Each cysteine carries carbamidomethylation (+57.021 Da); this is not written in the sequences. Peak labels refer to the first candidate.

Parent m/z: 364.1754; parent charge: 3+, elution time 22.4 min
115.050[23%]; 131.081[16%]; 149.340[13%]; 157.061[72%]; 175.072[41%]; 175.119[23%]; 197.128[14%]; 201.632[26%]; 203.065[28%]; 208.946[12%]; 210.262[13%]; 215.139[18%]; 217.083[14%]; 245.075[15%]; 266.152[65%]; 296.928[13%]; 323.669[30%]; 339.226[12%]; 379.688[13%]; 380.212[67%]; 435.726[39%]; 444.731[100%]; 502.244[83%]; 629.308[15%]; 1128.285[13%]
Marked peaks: 175.119: y1, 201.632: y3++, 266.152: y4++, 323.669: y5++, 380.212: y6++, 444.731: y7++, 502.244: y8++, 203.065: b2, 629.308: y5-NH3, 435.726: y7-H2O++, 175.072: a2, 217.083: internal DE-CO, 245.075: internal DE
Potential peptides:
- SDEIDEARR (99%)
Formula: C42H71N15O19; Precursor mass error: -0.6 ppm; Matched intensity: 70%; Cleavages seen: 7 of 8; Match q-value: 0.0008; Protein: Uncharacterized protein (BV898_17771, A0A9X6NHV1); Organism: Hypsibius exemplaris; Measured neutral mass: 1089.504 Da

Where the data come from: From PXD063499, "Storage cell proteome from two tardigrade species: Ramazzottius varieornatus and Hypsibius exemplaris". Organisms in this study: Ramazzottius varieornatus and Hypsibius exemplaris. Sample details: material: storage cells; treatment: starved 48 h. Cleaved with trypsin. Instrument: Orbitrap Exploris 480, HCD.